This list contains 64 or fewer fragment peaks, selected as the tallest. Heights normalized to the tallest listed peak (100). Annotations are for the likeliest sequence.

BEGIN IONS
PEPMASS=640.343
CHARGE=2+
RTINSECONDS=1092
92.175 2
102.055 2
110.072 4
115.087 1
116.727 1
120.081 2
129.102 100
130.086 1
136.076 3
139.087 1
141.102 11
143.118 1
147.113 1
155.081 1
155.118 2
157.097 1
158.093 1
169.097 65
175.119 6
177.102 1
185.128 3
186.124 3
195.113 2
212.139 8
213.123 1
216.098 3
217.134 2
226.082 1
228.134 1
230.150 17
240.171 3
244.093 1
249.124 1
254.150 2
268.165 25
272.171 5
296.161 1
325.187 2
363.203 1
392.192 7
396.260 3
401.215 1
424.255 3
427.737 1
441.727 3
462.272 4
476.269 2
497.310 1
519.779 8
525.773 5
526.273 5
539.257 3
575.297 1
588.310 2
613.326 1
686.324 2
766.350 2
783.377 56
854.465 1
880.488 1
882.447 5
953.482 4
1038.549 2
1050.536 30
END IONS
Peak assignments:
y(7)	783.377
y(10)	1050.536
int PAV	268.165
b(2)	230.150
b(2)-H2O	212.139
y(7)++	392.192
y(1)	175.119
y(8)	882.447
y(10)++ isotope	526.273
y(10)++	525.773
y(9)	953.482
Imm-Y	136.076
y(8)++	441.727
int KPAV	396.260
y(5)	539.257
y(6)	686.324
y(7)-NH3	766.350
Imm-F	120.081
b(2)-NH3	213.123
y(1)-NH3	158.093
b(5)	497.310
int VPFG	401.215
Best match: TKPAVPFGGSYR
How sure: 99%
Elemental formula: C59H90N16O16 | Cleavages seen: 7 of 11 | Taxon: Aliivibrio salmonicida | Stretches of unproven order: T1-K2, G8-Y11

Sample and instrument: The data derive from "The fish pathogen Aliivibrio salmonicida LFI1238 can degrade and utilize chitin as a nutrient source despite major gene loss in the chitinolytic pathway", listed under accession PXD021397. Organism of origin: Aliivibrio salmonicida LFI1238. Experimental condition: strain: LFI1238; medium: minimal medium with 1% beta-chitin as sole carbon source; time: mid-exponential phase. Enzymatic digestion was performed using trypsin. The spectra come from Q Exactive, and fragmentation was by HCD.